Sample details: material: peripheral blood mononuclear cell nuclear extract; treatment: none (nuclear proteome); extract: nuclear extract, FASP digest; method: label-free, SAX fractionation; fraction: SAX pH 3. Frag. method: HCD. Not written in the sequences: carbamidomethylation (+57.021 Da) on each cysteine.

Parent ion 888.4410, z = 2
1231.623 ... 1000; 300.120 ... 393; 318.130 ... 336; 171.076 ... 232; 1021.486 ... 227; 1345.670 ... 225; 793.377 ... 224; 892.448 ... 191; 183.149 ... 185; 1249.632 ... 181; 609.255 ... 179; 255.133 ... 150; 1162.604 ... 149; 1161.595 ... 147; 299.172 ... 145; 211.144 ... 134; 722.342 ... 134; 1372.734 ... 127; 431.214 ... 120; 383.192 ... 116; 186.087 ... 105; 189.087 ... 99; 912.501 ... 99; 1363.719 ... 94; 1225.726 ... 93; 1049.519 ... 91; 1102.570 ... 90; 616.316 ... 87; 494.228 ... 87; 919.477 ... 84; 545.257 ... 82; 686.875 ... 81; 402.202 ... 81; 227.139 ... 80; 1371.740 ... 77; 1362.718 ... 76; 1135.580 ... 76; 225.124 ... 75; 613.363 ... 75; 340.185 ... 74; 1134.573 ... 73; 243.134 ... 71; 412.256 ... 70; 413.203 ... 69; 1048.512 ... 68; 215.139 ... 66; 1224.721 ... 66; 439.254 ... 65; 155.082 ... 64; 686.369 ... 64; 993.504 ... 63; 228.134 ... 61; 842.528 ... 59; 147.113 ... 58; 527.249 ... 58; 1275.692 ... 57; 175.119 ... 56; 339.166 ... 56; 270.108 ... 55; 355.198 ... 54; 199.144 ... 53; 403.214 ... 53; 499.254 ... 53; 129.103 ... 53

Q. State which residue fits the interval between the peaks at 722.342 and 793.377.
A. The peaks are 71.035 apart, matching alanine (A) with residue mass 71.037.

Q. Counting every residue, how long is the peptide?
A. The peptide is 16 residues long.

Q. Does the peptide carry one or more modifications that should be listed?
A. Negative.

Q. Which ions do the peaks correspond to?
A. 129.103 y1-H2O | 147.113 y1 | 171.076 b2-H2O | 183.149 int(PI-CO) | 189.087 b2 | 211.144 int(PI) | 215.139 int(EL-CO) | 225.124 int(EL-H2O) | 228.134 int(LN) | 243.134 int(EL) | 300.120 b3-H2O | 318.130 b3 | 340.185 int(PIE) | 413.203 b4-H2O | 431.214 b4 | 439.254 int(PIEV) | 494.228 y4 | 527.249 b5-H2O | 545.257 b5 | 609.255 y5 | 616.316 y11++ | 722.342 y6 | 793.377 y7 | 892.448 y8 | 1021.486 y9 | 1134.573 y10 | 1135.580 y10 iso1 | 1231.623 y11 | 1345.670 y12

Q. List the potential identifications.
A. STELNPIEVAIDEMSK
Posterior probability: 0.99

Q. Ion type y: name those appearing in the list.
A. y1, y4, y5, y6, y7, y8, y9, y10, y11 and y12.

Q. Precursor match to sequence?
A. The calculated value is m/z 888.4402, and the resulting error is +0.9 ppm.

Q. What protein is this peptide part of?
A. Dedicator of cytokinesis protein 10 (DOCK10, Q96BY6), residues 2023 to 2038.

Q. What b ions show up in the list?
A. b2, b3, b4 and b5.